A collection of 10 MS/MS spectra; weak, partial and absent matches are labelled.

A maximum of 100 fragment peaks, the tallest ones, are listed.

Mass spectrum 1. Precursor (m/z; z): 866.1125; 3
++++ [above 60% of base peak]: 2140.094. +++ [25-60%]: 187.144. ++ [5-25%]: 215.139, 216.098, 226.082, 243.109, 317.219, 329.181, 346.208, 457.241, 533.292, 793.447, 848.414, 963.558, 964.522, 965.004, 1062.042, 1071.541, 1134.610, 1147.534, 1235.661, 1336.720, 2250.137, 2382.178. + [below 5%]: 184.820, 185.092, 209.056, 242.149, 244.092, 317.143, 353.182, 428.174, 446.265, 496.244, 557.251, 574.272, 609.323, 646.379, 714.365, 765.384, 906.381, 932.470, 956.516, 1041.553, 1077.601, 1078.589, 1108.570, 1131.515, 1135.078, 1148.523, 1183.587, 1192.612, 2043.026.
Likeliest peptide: TLNQPDSQLQLTTGNGLFLSEGLK and a sodium ion in place of a proton (+21.982 Da), position not fixed by the fragments
Confidence: good, 90%
Protein's organism: Homo sapiens
Marked peaks: 187.144 -> a2, 215.139 -> b2, 216.098 -> SQ internal, 242.149 -> QL internal, 243.109 -> NQ internal, 317.219 -> y3, 329.181 -> b3, 446.265 -> y4, 457.241 -> b4, 533.292 -> y5, 609.323 -> y12-H2O^2+, 646.379 -> y6, 793.447 -> y7, 906.381 -> b8, 963.558 -> y9, 1062.042 -> y20-NH3^2+, 1077.601 -> y10, 1134.610 -> y11, 1147.534 -> b10, 1235.661 -> y12, 1336.720 -> y13, 2043.026 -> y19, 2140.094 -> y20, 2250.137 -> y21-H2O, 2382.178 -> y22

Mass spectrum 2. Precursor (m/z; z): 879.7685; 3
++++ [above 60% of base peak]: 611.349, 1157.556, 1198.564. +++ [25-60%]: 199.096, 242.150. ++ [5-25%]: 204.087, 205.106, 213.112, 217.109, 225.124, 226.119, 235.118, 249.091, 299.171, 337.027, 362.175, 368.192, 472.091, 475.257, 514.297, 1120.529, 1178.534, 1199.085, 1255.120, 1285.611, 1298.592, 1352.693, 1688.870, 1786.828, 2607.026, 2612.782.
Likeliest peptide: LQGVEETNIELLVC(cam)NYEPPGNVK with a sodium ion in place of a proton (+21.982 Da) (unlocalised)
Confidence: tentative, 40%
Marked peaks: 225.124 -> b2-NH3, 242.150 -> b2, 299.171 -> b3, 368.192 -> PGNV internal, 514.297 -> y5, 611.349 -> y6, 1120.529 -> y19^2+, 1198.564 -> y21^2+, 1298.592 -> y11

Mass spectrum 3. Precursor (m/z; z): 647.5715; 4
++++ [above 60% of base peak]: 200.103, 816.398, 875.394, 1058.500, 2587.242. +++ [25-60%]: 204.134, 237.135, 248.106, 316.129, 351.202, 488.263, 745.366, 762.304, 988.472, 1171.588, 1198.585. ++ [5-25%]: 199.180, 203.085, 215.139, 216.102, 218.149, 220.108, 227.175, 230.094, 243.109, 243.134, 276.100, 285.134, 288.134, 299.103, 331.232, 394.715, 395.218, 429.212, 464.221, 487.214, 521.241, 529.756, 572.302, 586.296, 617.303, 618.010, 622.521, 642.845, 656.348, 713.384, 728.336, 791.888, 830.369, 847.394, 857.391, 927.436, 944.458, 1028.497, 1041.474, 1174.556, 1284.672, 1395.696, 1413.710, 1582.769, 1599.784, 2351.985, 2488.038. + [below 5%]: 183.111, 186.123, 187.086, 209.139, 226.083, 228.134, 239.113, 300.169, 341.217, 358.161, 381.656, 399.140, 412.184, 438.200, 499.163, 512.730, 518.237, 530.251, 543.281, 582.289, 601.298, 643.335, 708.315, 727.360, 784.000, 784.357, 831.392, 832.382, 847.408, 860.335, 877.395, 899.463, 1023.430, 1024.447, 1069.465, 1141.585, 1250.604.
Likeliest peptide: (cam)-SMGGKEDLIWELLNQAQEHFGK
Confidence: speculative, 30%
Close rivals: SMGGK(cam)EDLIWELLNQAQEHFGK (speculative, 20%); SM(cam)GGKEDLIWELLNQAQEHFGK (speculative, 20%)
These differ only in where the modification sits.
Marked peaks (best match): 186.123 -> y2-H2O, 199.180 -> LI-CO internal, 200.103 -> QA internal, 204.134 -> y2, 215.139 -> EL-CO internal, 227.175 -> LI internal, 228.134 -> LN internal, 243.109 -> NQ internal, 243.134 -> EL internal, 248.106 -> a2, 276.100 -> b2, 285.134 -> HF internal, 288.134 -> WE-CO internal, 300.169 -> IW internal, 316.129 -> WE internal, 341.217 -> LLN internal, 351.202 -> y3, 358.161 -> EDL internal, 381.656 -> b7^2+, 429.212 -> IWE internal, 438.200 -> b8^2+, 464.221 -> y8-NH3^2+, 488.263 -> y4, 518.237 -> b5, 521.241 -> y9-NH3^2+, 529.756 -> y9^2+, 586.296 -> y10^2+, 617.303 -> y5, 642.845 -> y11^2+, 727.360 -> y6-H2O, 728.336 -> y6-NH3, 745.366 -> y6, 762.304 -> b7, 791.888 -> y13-NH3^2+, 816.398 -> y7, 847.394 -> a8, 857.391 -> b8-H2O, 875.394 -> b8, 927.436 -> y8-NH3, 944.458 -> y8, 988.472 -> b9, 1041.474 -> y9-NH3, 1058.500 -> y9, 1171.588 -> y10, 1174.556 -> b10, 1284.672 -> y11, 1395.696 -> y12-H2O, 1413.710 -> y12, 1582.769 -> y13-NH3, 1599.784 -> y13, 2587.242 -> precursor

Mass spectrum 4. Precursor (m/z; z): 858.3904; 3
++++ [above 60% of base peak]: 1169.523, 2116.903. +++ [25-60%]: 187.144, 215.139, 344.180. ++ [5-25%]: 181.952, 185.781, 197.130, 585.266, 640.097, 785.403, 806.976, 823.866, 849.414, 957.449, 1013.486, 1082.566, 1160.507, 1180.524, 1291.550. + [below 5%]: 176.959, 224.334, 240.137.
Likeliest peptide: TLEIPGNSDPNMIPDGDFNSYVR plus a sodium ion in place of a proton (+21.982 Da), site not determined
Confidence: tentative, 40%
Marked peaks: 187.144 -> a2, 197.130 -> b2-H2O, 215.139 -> b2, 344.180 -> b3, 585.266 -> y10^2+, 785.403 -> y6, 957.449 -> y8, 1160.507 -> b11, 1169.523 -> y10, 1291.550 -> b12, 2116.903 -> y19

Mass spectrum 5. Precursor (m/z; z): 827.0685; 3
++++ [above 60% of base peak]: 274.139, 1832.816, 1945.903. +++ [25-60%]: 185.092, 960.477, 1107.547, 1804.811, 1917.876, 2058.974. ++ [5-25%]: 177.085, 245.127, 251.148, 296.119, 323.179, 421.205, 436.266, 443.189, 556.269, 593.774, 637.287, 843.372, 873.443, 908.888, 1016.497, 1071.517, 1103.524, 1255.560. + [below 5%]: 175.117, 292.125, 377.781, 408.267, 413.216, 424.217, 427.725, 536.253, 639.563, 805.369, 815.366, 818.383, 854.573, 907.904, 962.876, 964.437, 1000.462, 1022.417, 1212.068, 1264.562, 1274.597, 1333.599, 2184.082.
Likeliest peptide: not identified

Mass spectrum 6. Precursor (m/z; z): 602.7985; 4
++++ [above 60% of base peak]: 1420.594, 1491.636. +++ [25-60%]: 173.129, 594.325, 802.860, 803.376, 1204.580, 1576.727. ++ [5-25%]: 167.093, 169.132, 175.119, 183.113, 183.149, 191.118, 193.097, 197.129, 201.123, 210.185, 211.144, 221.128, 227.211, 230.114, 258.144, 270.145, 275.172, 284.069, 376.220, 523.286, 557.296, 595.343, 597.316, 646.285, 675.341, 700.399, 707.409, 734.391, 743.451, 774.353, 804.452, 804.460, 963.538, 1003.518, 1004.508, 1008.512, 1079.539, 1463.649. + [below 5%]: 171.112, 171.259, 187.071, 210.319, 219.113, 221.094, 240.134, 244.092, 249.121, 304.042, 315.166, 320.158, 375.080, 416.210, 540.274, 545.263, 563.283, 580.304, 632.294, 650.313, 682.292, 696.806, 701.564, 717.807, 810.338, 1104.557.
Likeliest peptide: KGETFSC(cam)MVGH(cam)EALPLAFTQK
Confidence: tentative, 60%
Close rivals: KGETFSC(cam)M(cam)VGHEALPLAFTQK (speculative, 10%)
These differ only in where the modification sits.
Marked peaks (best match): 183.149 -> LP-CO internal, 187.071 -> GE internal, 191.118 -> AF-CO internal, 211.144 -> LP internal, 219.113 -> AF internal, 221.128 -> TF-CO internal, 230.114 -> TQ internal, 249.121 -> TF internal, 258.144 -> y2-NH3, 275.172 -> y2, 315.166 -> b3, 320.158 -> AFT internal, 376.220 -> y3, 416.210 -> b4, 523.286 -> y4, 545.263 -> b5-H2O, 563.283 -> b5, 594.325 -> y5, 632.294 -> b6-H2O, 646.285 -> b11^2+, 650.313 -> b6, 707.409 -> y6, 734.391 -> y13^2+, 802.860 -> b14^2+, 804.460 -> y7, 810.338 -> b7, 1420.594 -> b12, 1491.636 -> b13

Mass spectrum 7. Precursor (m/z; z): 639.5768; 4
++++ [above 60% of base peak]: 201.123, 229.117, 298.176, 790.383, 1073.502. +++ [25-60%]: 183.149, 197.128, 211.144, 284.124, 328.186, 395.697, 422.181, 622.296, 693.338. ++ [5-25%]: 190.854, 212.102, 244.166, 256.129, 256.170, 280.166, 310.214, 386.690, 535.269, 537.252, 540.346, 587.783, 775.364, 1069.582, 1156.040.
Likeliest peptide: DIVMTQAVFSNPVTLGTSASISC(cam)R at M+1
Confidence: good, 85%
Bond coverage: 6 of 23
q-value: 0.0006
Order taken from the database: D1-I2, M4-S18, S22-R24
Marked peaks: 201.123 -> a2, 229.117 -> b2, 280.166 -> PVT-H2O internal, 298.176 -> PVT internal, 328.186 -> b3, 422.181 -> y3, 535.269 -> y4, 622.296 -> y5, 693.338 -> y6

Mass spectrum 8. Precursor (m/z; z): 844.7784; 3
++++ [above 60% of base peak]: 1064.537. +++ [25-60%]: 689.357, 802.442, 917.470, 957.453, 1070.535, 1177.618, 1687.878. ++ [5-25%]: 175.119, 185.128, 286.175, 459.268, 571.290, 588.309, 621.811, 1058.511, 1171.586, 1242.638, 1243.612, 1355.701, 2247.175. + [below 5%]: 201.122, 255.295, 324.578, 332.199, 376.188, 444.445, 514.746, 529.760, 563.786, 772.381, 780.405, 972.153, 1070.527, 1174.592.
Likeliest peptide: AITPPH(cam)PASQANIIFDITEGNLR
Confidence: fair, 65%
Marked peaks: 175.119 -> y1, 185.128 -> b2, 286.175 -> b3, 376.188 -> IFD internal, 459.268 -> y4, 571.290 -> y5-NH3, 588.309 -> y5, 621.811 -> b12^2+, 689.357 -> y6, 802.442 -> y7, 917.470 -> y8, 1064.537 -> y9, 1174.592 -> y21^2+, 1177.618 -> y10, 1242.638 -> b12, 1355.701 -> b13, 2247.175 -> y20

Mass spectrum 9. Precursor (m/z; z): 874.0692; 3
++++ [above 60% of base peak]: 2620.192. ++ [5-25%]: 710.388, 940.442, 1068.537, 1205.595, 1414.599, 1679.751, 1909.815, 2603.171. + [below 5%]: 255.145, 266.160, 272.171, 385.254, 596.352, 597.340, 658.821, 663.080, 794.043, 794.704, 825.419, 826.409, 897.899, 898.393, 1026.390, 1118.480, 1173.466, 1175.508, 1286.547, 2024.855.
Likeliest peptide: none found

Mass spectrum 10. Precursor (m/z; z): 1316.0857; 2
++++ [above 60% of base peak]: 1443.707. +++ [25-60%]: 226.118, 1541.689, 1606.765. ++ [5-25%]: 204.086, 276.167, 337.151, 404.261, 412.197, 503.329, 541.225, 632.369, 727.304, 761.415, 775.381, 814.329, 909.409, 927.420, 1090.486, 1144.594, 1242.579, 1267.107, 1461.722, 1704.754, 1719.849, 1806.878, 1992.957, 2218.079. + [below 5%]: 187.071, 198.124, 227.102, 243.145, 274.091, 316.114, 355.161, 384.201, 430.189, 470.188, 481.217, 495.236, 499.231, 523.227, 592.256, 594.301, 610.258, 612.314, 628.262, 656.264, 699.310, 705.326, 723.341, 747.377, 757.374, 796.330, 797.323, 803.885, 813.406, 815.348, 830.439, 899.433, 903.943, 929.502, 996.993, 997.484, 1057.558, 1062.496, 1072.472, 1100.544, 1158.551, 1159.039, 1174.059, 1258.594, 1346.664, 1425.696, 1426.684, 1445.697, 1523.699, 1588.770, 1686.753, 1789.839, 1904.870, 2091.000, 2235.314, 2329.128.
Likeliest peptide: ADEPQWSLYPSDSQVS(ph)EEVKTR
Confidence: firm, 98%
Precursor mass error: +1.2 ppm
Bond coverage: 13 of 21
Protein's organism: Homo sapiens
Order taken from the database: A1-D2, P4-Q5, P10-D12, S13-S16, T21-R22
Marked peaks: 187.071 -> b2, 198.124 -> PQ-CO internal, 226.118 -> PQ internal, 227.102 -> EP internal, 276.167 -> y2, 316.114 -> b3, 337.151 -> EPQ-H2O internal, 355.161 -> EPQ internal, 404.261 -> y3, 412.197 -> PQW internal, 470.188 -> DEPQ internal, 499.231 -> PQWS internal, 503.329 -> y4, 541.225 -> b5, 612.314 -> PQWSL internal, 632.369 -> y5, 699.310 -> a6, 727.304 -> b6, 761.415 -> y6, 775.381 -> PQWSLY internal, 796.330 -> b7-H2O, 803.885 -> y14-H3PO4^2+, 814.329 -> b7, 830.439 -> y7-H3PO4, 903.943 -> y16-H3PO4^2+, 909.409 -> y15^2+, 927.420 -> b8, 929.502 -> y8-H3PO4, 996.993 -> y17-H3PO4^2+, 1057.558 -> y9-H3PO4, 1072.472 -> b9-H2O, 1090.486 -> b9, 1144.594 -> y10-H3PO4, 1174.059 -> y20-H3PO4^2+, 1242.579 -> y10, 1267.107 -> precursor-H3PO4^2+, 1346.664 -> y12-H3PO4, 1443.707 -> y13-H3PO4, 1541.689 -> y13, 1606.765 -> y14-H3PO4, 1704.754 -> y14, 1719.849 -> y15-H3PO4, 1806.878 -> y16-H3PO4, 1904.870 -> y16, 1992.957 -> y17-H3PO4, 2218.079 -> y19-H3PO4

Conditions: Taxonomy: Homo sapiens. For digestion, trypsin was used. MS used: Q Exactive. Where isotope peaks gave a fragment's charge, it was converted to its singly charged m/z.